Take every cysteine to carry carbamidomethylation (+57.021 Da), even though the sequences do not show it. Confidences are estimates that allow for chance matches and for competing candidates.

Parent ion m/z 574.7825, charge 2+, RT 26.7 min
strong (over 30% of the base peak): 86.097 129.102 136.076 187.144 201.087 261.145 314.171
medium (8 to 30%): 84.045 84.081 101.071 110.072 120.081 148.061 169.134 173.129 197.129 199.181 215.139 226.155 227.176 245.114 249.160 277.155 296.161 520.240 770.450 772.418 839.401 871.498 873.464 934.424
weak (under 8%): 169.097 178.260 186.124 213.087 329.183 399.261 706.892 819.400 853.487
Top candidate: TLDNGKPFQE - very strong
Calculated monoisotopic mass: 1147.5510 Da
Precursor mass error: -0.4 ppm
Explained intensity: 37%
Bonds covered: 4 of 9
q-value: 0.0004
Protein: Aldehyde dehydrogenase X, mitochondrial (ALDH1B1, P30837)
Location: 124-133
Species: Homo sapiens
Measured neutral mass: 1147.550 Da
Fragment ions: imm. E-H2O at 84.045, imm. K-NH3 at 84.081, imm. L/I at 86.097, imm. Q at 101.071, imm. F at 120.081, y(1) at 148.061, a(2) at 187.144, b(2)-H2O at 197.129, b(2) at 215.139, y(4) at 520.240, y(7) at 819.400, y(8) at 934.424

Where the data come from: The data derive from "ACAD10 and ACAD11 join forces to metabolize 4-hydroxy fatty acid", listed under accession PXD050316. Species of origin: Homo sapiens. Conditions of this sample: material: cell lysate affinity pull-down; extract: anti-HA pull-down. The proteins were cleaved with Glu-C. How were the spectra acquired? On Orbitrap Fusion Lumos, using HCD.